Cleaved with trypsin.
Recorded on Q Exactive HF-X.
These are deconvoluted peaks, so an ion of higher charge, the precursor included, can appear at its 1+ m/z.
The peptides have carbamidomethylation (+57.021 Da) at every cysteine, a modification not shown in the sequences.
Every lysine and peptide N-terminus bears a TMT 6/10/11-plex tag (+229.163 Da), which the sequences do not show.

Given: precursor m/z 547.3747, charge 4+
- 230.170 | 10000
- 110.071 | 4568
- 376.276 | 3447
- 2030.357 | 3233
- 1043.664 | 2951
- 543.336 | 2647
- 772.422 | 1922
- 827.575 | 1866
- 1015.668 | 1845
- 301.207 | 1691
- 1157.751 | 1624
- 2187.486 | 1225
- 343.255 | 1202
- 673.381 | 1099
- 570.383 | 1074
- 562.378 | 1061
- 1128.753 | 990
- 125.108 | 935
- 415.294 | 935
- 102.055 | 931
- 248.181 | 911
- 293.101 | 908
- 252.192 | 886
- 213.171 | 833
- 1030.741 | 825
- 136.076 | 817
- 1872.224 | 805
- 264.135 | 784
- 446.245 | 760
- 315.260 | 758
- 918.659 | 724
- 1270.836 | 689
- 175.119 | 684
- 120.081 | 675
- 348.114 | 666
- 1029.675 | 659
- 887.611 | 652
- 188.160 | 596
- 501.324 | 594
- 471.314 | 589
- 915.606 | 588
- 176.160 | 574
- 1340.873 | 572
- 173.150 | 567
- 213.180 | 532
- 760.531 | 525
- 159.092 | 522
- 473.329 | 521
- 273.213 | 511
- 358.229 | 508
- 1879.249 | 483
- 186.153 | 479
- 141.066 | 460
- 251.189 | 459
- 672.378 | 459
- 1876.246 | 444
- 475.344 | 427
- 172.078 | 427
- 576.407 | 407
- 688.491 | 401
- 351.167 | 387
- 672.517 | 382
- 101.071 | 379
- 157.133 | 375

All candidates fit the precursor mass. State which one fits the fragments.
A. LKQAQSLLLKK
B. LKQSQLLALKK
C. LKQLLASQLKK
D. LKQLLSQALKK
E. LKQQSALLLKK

B, namely LKQSQLLALKK.

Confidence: high, 98%
Annotated peaks: whole tag 230.170; y(1) 376.276; b(5) 1043.664; a(5) 1015.668; b(1) 343.255; y(5) 1030.741; a(1) 315.260; a(4) 887.611; b(4) 915.606; b(8) 1340.873; a(2) 672.517; immonium Q 101.071